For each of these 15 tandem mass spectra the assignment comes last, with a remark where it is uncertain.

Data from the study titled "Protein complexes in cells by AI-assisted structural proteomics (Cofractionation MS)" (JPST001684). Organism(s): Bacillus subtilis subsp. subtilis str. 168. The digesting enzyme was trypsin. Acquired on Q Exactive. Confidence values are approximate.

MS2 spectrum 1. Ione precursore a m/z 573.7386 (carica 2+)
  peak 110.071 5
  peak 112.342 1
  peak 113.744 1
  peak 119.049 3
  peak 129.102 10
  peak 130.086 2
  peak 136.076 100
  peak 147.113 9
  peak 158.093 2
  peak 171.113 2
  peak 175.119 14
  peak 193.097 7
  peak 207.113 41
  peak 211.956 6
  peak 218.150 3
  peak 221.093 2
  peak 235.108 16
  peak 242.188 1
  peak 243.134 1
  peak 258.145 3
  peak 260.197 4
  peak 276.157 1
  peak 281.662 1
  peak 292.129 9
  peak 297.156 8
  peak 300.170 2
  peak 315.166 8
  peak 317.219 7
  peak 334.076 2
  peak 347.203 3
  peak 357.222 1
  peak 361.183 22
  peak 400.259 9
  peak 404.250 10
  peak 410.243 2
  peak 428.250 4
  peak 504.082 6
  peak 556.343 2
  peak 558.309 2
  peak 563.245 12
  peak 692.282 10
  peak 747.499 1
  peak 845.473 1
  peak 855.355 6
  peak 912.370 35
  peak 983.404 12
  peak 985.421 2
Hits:
* YAGYESDGER: high, 99%
Mods: none; Formula: C48H67N13O20; Calculated mass: 1145.4625 Da; Precursor mass error: +0.1 ppm
Marked peaks: [(136.076, "Y immonium"), (158.093, "y1-NH3"), (175.119, "y1"), (193.097, "internal GY-CO"), (207.113, "a2"), (221.093, "internal GY"), (235.108, "b2"), (292.129, "b3"), (361.183, "y3"), (563.245, "y5"), (692.282, "y6"), (855.355, "y7"), (912.370, "y8"), (983.404, "y9")]

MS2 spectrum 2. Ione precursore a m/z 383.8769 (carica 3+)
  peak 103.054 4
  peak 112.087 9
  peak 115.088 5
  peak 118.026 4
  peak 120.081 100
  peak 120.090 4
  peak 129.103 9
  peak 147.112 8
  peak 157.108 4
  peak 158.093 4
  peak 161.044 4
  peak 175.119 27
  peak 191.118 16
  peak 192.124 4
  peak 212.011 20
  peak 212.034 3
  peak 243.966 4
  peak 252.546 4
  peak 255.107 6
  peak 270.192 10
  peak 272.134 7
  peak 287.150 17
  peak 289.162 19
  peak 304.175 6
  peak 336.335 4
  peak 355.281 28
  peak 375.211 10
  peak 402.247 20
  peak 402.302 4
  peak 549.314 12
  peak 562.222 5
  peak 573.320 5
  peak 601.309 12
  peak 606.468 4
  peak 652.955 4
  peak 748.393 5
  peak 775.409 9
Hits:
* AFRPEFINR: high, 99%
Mods: none; Formula: C53H80N16O13; Calculated mass: 1148.6091 Da; Precursor mass error: -0.2 ppm
Marked peaks: [(112.087, "R-NH3 immonium"), (120.081, "F immonium"), (157.108, "y1-H2O"), (158.093, "y1-NH3"), (175.119, "y1"), (191.118, "a2"), (192.124, "a2 isotope"), (272.134, "y2-NH3"), (289.162, "y2"), (304.175, "internal FR"), (375.211, "b3"), (402.247, "y3"), (549.314, "y4"), (601.309, "b5"), (775.409, "y6")]

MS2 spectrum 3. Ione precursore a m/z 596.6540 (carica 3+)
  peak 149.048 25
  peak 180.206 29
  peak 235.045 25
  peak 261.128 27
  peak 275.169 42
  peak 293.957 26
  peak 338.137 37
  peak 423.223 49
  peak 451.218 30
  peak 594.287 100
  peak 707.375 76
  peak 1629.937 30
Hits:
* EPEIIDVATLLTSMGAK: low, 60%
* anything else: low, 40%
Marked peaks: [(275.169, "y3"), (338.137, "b3-H2O"), (451.218, "b4-H2O"), (594.287, "y6"), (707.375, "y7")]

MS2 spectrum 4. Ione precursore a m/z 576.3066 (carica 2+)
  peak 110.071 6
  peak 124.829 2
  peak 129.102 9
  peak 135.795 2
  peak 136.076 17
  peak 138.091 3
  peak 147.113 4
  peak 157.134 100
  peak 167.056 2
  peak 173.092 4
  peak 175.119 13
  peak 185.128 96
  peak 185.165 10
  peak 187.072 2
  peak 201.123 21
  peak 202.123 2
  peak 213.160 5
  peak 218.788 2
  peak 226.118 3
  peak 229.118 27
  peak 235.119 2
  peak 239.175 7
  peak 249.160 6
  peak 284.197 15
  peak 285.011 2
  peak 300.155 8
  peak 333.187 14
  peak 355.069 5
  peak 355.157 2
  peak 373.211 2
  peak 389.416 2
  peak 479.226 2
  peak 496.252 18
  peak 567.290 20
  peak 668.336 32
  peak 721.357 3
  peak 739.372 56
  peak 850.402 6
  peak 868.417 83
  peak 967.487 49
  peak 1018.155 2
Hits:
* ALVEATAYGTR: high, 99%
Mods: none; Formula: C50H82N14O17; Calculated mass: 1150.5982 Da; Precursor mass error: +0.4 ppm
Marked peaks: [(136.076, "Y immonium"), (157.134, "a2"), (173.092, "internal AT"), (175.119, "y1"), (185.128, "b2"), (185.165, "internal LV-CO"), (201.123, "internal VE-CO"), (213.160, "internal LV"), (229.118, "internal VE"), (284.197, "b3"), (300.155, "internal VEA"), (333.187, "y3"), (479.226, "y4-NH3"), (496.252, "y4"), (567.290, "y5"), (668.336, "y6"), (721.357, "y7-H2O"), (739.372, "y7"), (850.402, "y8-H2O"), (868.417, "y8"), (967.487, "y9")]

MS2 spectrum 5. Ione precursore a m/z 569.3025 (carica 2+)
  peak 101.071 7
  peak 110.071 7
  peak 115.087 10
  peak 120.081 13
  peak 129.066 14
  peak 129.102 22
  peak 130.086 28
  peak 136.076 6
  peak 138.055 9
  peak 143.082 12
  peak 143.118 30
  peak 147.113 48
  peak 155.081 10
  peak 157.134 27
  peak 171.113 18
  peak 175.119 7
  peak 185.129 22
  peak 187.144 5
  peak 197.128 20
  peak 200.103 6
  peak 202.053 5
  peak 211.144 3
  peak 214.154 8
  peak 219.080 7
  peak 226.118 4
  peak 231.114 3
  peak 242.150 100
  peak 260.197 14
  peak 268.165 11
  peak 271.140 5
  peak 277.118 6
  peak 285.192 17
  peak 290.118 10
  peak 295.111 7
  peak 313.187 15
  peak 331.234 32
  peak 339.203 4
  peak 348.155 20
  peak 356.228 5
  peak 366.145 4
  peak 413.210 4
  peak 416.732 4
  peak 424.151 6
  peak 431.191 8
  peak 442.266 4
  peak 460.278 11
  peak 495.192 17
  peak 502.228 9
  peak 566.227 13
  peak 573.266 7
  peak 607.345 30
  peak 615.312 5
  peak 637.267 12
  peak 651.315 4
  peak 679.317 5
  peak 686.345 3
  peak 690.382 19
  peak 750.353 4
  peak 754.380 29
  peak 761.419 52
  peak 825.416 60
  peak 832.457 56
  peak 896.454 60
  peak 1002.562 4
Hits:
* AGLAAM(+15.99)FEAIK: high, 99%
Mods: oxidation on M6; Formula: C51H84N12O15S; Calculated mass: 1136.5900 Da; Precursor mass error: +0.4 ppm
Marked peaks: [(101.071, "a2"), (115.087, "internal AA-CO"), (120.081, "F immonium"), (129.066, "b2"), (129.102, "y1-H2O"), (130.086, "y1-NH3"), (143.082, "internal AA"), (143.118, "internal GL-CO"), (147.113, "y1"), (157.134, "internal LA-CO"), (171.113, "internal GL"), (185.129, "internal LA"), (214.154, "a3"), (219.080, "internal AM(+15.99)"), (242.150, "b3"), (260.197, "y2"), (277.118, "internal FE"), (285.192, "a4"), (290.118, "internal AAM(+15.99)"), (295.111, "internal M(+15.99)F"), (313.187, "b4"), (331.234, "y3"), (348.155, "internal FEA"), (366.145, "internal AM(+15.99)F"), (413.210, "y7²⁺"), (424.151, "internal M(+15.99)FE"), (442.266, "y4-H2O"), (460.278, "y4"), (495.192, "internal AM(+15.99)FE"), (607.345, "y5"), (690.382, "y6-CH4SO"), (754.380, "y6"), (761.419, "y7-CH4SO"), (825.416, "y7"), (832.457, "y8-CH4SO"), (896.454, "y8"), (1002.562, "y10-CH4SO")]

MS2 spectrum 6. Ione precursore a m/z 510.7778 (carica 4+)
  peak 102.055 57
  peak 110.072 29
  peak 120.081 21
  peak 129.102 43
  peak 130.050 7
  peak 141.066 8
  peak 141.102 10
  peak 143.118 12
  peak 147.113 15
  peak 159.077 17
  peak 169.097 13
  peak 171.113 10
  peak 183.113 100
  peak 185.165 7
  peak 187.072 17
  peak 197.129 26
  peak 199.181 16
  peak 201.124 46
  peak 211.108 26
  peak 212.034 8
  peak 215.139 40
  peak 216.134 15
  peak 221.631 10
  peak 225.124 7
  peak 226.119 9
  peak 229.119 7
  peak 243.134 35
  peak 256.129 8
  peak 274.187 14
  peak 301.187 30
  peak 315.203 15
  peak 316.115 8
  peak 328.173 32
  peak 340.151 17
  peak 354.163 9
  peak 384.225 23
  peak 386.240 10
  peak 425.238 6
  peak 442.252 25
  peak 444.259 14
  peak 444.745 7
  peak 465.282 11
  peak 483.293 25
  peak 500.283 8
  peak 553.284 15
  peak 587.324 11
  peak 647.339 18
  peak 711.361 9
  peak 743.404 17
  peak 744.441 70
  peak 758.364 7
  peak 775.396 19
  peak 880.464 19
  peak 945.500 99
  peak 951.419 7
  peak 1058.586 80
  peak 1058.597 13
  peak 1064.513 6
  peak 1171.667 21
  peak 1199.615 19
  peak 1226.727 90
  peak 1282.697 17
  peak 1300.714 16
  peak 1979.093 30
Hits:
* QVDKGTVIFTAHGVSPEVR: fairly high, 90%
Mods: none; Formula: C90H146N26O28; Calculated mass: 2039.0800 Da; Precursor mass error: +1.0 ppm
Marked peaks: [(102.055, "E immonium"), (110.072, "H immonium"), (120.081, "F immonium"), (211.108, "b2-NH3"), (256.129, "b5-NH3²⁺"), (274.187, "y2"), (425.238, "y16⁴⁺"), (500.283, "y4"), (711.361, "b7-NH3"), (743.404, "y7"), (880.464, "y8"), (1199.615, "y11")]

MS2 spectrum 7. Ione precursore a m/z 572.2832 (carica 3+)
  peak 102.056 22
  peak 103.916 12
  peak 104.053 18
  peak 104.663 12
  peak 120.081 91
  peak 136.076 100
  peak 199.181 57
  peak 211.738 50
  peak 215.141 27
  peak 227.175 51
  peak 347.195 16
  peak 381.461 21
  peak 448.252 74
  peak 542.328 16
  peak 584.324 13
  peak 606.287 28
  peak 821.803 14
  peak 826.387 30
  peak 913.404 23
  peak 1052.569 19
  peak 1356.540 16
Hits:
* ILLEDFASGYMQAEK: fairly high, 90%
Mods: none; Formula: C77H119N17O25S; Calculated mass: 1713.8284 Da; Precursor mass error: -0.4 ppm
Marked peaks: [(102.056, "E immonium"), (104.053, "M immonium"), (120.081, "F immonium"), (136.076, "Y immonium"), (199.181, "a2"), (227.175, "b2"), (347.195, "y3"), (584.324, "b5"), (606.287, "y5"), (826.387, "y7"), (913.404, "y8")]

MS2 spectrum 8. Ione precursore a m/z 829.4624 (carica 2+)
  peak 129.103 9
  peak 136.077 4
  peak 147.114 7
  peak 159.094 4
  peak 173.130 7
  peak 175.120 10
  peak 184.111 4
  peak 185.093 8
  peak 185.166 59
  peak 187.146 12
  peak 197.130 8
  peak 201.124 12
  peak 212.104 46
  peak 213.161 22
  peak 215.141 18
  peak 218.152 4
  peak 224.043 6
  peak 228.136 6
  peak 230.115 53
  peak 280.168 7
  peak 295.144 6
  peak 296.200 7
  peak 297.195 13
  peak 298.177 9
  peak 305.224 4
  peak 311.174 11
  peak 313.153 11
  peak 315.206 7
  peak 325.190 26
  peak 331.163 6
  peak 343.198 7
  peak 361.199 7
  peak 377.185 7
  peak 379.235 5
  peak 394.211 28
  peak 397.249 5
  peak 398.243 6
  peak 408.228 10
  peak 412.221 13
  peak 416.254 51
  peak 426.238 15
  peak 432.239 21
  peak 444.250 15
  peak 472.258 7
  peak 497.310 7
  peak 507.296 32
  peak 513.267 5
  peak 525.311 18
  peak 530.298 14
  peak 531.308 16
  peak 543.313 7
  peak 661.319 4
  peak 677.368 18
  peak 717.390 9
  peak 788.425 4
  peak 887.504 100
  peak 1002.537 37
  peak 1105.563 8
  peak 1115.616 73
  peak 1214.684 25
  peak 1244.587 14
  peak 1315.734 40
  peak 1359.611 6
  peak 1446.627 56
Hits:
* GATITVIDPIFNPTAK: high, 99%
Mods: none; Formula: C76H124N18O23; Calculated mass: 1656.9087 Da; Precursor mass error: +0.9 ppm
Marked peaks: [(129.103, "y1-H2O"), (147.114, "y1"), (185.166, "internal VI-CO"), (187.146, "internal TI-CO"), (197.130, "internal TI-H2O"), (201.124, "y2-NH3"), (212.104, "b3-H2O"), (213.161, "internal VI"), (215.141, "internal TI"), (218.152, "y2"), (230.115, "b3"), (295.144, "internal NPT-H2O"), (313.153, "internal NPT"), (315.206, "a4"), (325.190, "b4-H2O"), (343.198, "b4"), (398.243, "y4-H2O"), (416.254, "y4"), (426.238, "b5-H2O"), (444.250, "b5"), (472.258, "internal PIFN"), (513.267, "y5-NH3"), (525.311, "b6-H2O"), (530.298, "y5"), (543.313, "b6"), (677.368, "y6"), (887.504, "y8"), (1002.537, "y9"), (1115.616, "y10"), (1214.684, "y11"), (1315.734, "y12")]

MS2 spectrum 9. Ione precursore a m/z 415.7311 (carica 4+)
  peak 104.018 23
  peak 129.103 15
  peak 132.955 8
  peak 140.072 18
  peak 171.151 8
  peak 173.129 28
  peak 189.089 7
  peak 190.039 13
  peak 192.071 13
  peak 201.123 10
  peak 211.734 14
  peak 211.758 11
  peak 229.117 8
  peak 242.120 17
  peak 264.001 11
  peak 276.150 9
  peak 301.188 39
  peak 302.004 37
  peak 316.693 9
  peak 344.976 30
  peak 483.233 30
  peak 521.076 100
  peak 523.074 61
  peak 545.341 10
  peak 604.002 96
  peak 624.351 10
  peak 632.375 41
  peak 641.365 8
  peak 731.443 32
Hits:
* ETNRIDTVVSELRK: low, 60%
* anything else: low, 40%
Marked peaks: [(129.103, "y1-H2O"), (242.120, "b4-H2O²⁺"), (316.693, "y5²⁺"), (483.233, "b4-H2O"), (545.341, "y4"), (632.375, "y5"), (731.443, "y6")]

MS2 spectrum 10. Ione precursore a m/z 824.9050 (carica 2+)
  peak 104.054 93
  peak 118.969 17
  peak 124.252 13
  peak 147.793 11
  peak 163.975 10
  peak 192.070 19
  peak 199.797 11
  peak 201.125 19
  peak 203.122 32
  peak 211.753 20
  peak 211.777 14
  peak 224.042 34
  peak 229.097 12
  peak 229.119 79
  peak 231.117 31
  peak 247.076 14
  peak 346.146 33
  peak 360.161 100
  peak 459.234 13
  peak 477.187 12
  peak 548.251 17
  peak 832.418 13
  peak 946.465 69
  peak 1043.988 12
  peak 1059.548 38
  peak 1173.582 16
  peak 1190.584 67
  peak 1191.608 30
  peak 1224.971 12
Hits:
* IDMVMINNNNTELK: fairly high, 90%
Mods: none; Formula: C68H117N19O24S2; Calculated mass: 1647.7960 Da; Precursor mass error: -0.4 ppm
Marked peaks: [(104.054, "M immonium"), (201.125, "a2"), (203.122, "internal MV-CO"), (229.119, "b2"), (231.117, "internal MV"), (247.076, "internal DM"), (346.146, "internal DMV"), (360.161, "b3"), (459.234, "b4"), (477.187, "internal DMVM"), (832.418, "y7"), (946.465, "y8"), (1059.548, "y9"), (1190.584, "y10")]

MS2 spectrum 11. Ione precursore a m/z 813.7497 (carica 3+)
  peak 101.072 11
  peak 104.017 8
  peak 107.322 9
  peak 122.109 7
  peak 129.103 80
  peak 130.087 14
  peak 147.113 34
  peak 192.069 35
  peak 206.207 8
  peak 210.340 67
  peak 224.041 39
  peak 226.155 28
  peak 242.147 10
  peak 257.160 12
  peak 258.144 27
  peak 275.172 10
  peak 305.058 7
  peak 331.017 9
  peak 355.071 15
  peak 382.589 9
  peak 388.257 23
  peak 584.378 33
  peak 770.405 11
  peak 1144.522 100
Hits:
* RYAHLEQMDPKEEDIPVLQK: fairly high, 90%
Mods: none; Formula: C107H171N29O34S; Calculated mass: 2438.2264 Da; Precursor mass error: +0.4 ppm
Marked peaks: [(101.072, "Q immonium"), (129.103, "y1-H2O"), (130.087, "y1-NH3"), (147.113, "y1"), (226.155, "internal PK"), (257.160, "y2-H2O"), (258.144, "y2-NH3"), (275.172, "y2"), (388.257, "y3"), (584.378, "y5"), (1144.522, "b9")]

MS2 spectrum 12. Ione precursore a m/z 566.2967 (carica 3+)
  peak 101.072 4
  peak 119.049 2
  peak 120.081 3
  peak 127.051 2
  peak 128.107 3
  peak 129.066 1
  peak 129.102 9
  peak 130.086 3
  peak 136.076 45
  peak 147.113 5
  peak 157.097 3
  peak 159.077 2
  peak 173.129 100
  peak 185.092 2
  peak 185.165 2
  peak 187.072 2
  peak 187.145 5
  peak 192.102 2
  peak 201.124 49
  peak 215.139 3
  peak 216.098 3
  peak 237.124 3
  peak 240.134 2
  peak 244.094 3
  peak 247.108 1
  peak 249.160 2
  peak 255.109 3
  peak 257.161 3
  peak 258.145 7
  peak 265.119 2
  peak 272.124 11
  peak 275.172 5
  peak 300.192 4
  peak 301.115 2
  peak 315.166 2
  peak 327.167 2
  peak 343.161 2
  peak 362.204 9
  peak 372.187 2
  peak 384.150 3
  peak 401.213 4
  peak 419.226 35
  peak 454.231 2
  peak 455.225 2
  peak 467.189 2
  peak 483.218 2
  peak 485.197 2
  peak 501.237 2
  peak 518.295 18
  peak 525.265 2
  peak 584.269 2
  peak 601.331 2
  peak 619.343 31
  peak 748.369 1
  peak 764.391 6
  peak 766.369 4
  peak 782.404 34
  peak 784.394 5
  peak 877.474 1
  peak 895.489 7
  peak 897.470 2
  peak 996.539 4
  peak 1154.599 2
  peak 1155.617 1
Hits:
* SLVGDAGTTLYTVGSQK: high, 99%
Mods: none; Formula: C73H121N19O27; Calculated mass: 1695.8679 Da; Precursor mass error: +0.2 ppm
Marked peaks: [(101.072, "Q immonium"), (129.066, "internal AG"), (129.102, "y1-H2O"), (130.086, "y1-NH3"), (136.076, "Y immonium"), (147.113, "y1"), (157.097, "internal VG"), (159.077, "internal GT"), (173.129, "a2"), (187.072, "internal DA"), (187.145, "internal TL-CO"), (201.124, "b2"), (215.139, "internal TL"), (216.098, "internal SQ"), (237.124, "internal YT-CO"), (244.094, "internal GDA"), (247.108, "internal YT-H2O"), (257.161, "y2-H2O"), (258.145, "y2-NH3"), (265.119, "internal YT"), (272.124, "internal VGD"), (275.172, "y2"), (300.192, "b3"), (301.115, "internal GDAG"), (343.161, "internal VGDA"), (362.204, "y3"), (372.187, "internal VGSQ"), (401.213, "y4-H2O"), (419.226, "y4"), (454.231, "b5-H2O"), (518.295, "y5"), (525.265, "b6-H2O"), (601.331, "y6-H2O"), (619.343, "y6"), (764.391, "y7-H2O"), (782.404, "y7"), (877.474, "y8-H2O"), (895.489, "y8"), (897.470, "b10-H2O"), (996.539, "y9"), (1154.599, "y11")]

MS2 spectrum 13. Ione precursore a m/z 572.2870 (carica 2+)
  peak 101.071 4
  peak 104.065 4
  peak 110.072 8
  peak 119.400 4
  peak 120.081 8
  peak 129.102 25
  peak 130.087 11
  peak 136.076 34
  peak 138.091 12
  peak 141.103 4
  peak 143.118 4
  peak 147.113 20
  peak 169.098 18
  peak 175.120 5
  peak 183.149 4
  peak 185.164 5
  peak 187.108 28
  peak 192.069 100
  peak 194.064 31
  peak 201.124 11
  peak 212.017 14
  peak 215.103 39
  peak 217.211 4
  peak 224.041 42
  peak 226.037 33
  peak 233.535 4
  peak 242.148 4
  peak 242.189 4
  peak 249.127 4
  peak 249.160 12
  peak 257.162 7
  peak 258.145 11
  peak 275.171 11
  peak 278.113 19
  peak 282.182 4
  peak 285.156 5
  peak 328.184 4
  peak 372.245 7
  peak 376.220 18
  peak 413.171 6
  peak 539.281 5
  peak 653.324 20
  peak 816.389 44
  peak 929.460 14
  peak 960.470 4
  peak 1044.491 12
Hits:
* VDIYNYTQK: high, 99%
Mods: none; Formula: C52H78N12O17; Calculated mass: 1142.5608 Da; Precursor mass error: -1.2 ppm
Marked peaks: [(101.071, "Q immonium"), (129.102, "y1-H2O"), (130.087, "y1-NH3"), (136.076, "Y immonium"), (147.113, "y1"), (187.108, "a2"), (215.103, "b2"), (257.162, "y2-H2O"), (258.145, "y2-NH3"), (275.171, "y2"), (328.184, "b3"), (376.220, "y3"), (539.281, "y4"), (653.324, "y5"), (816.389, "y6"), (929.460, "y7"), (1044.491, "y8")]

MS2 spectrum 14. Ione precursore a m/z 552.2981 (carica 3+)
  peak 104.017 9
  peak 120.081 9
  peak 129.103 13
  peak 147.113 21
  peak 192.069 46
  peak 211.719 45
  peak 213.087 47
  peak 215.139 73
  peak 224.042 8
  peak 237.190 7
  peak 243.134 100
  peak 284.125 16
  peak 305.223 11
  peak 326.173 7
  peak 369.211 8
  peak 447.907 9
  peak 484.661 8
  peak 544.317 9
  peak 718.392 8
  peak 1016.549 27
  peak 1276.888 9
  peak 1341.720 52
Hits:
* LEAPDIGQLFHSSLK: fairly high, 90%
Mods: none; Formula: C75H119N19O23; Calculated mass: 1653.8726 Da; Precursor mass error: -0.1 ppm
Marked peaks: [(120.081, "F immonium"), (129.103, "y1-H2O"), (147.113, "y1"), (213.087, "internal PD"), (215.139, "a2"), (243.134, "b2"), (284.125, "internal APD"), (326.173, "internal PDI"), (447.907, "y12³⁺"), (718.392, "y6"), (1016.549, "y9"), (1341.720, "y12")]

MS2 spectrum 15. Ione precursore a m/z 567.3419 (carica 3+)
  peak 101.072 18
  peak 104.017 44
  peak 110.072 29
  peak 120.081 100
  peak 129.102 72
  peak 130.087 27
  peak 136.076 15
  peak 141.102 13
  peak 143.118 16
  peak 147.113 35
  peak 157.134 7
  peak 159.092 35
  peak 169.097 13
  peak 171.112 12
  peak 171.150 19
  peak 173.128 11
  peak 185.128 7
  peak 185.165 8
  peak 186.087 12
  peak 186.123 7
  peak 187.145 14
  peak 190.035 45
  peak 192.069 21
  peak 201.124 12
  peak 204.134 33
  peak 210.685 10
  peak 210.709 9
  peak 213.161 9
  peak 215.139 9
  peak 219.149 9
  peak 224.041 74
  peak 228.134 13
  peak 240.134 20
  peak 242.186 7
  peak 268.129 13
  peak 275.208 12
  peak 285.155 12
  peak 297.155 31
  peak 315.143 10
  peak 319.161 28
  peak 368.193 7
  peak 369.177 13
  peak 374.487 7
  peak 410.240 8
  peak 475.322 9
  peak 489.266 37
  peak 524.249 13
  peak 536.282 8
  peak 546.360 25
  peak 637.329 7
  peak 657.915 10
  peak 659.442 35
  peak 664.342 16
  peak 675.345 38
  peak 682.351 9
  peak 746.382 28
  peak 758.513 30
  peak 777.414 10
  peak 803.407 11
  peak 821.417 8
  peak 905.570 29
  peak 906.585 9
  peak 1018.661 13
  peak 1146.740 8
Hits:
* QGVTPAQLFVLASLKK: high, 99%
Mods: none; Formula: C79H134N20O21; Calculated mass: 1699.0032 Da; Precursor mass error: +0.4 ppm
Marked peaks: [(101.072, "a1"), (120.081, "F immonium"), (129.102, "y1-H2O"), (130.087, "y1-NH3"), (147.113, "y1"), (186.087, "b2"), (268.129, "b3-NH3"), (275.208, "y2"), (285.155, "b3"), (297.155, "internal PAQ"), (368.193, "b4-H2O"), (369.177, "b4-NH3"), (410.240, "internal PAQL"), (475.322, "y4"), (536.282, "b6-H2O"), (546.360, "y5"), (657.915, "y12²⁺"), (659.442, "y6"), (664.342, "b7-H2O"), (682.351, "b7"), (758.513, "y7"), (777.414, "b8-H2O"), (905.570, "y8"), (1018.661, "y9"), (1146.740, "y10")]